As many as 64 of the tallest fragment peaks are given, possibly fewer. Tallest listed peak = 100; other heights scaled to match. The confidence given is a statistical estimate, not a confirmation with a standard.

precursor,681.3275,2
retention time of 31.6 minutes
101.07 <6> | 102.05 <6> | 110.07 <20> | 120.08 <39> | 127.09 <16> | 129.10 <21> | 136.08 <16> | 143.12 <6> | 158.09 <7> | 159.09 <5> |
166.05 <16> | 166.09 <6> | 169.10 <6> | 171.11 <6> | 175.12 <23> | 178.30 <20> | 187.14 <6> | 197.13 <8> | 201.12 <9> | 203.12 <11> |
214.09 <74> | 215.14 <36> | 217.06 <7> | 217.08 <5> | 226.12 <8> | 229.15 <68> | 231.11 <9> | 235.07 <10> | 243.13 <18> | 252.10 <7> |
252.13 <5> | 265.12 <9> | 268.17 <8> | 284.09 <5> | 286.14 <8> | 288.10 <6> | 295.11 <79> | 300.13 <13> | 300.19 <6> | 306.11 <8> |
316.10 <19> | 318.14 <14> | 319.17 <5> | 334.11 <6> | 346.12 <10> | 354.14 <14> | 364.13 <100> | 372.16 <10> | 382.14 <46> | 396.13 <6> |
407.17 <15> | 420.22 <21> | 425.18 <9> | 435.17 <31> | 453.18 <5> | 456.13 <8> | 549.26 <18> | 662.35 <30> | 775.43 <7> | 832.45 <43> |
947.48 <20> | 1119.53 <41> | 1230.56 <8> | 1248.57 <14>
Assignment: IEGDDGLLETSGR
Confidence in the match: 99%
Mods: none
Theoretical neutral mass: 1360.6470 Da
Matched intensity: 27%
Protein match: DNA-directed RNA polymerases I, II, and III subunit RPABC3 (O3P69_002686, A0AAW0UMZ7)
Protein's organism: Scylla paramamosain
Residues the ladder does not order: G3-D4, S11-G12
Fragment annotation: 832.45 [y8], 1119.53 [y11], 215.14 [a2], 662.35 [y6], 175.12 [y1], 420.22 [y4], 947.48 [y9], 549.26 [y5], 243.13 [b2], 1248.57 [y12], 286.14 [int(DGL)], 1230.56 [y12-18], 158.09 [y1-17], 775.43 [y7], 102.05 [imm(E)], 319.17 [y3]

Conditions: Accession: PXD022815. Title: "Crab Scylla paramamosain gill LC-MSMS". Species: Scylla paramamosain. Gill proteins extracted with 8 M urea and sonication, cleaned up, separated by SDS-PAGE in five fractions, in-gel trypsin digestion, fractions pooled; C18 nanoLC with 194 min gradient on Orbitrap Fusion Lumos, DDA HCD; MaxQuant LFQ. The protease here was trypsin. MS instrument: Orbitrap Fusion Lumos | fragmentation: HCD.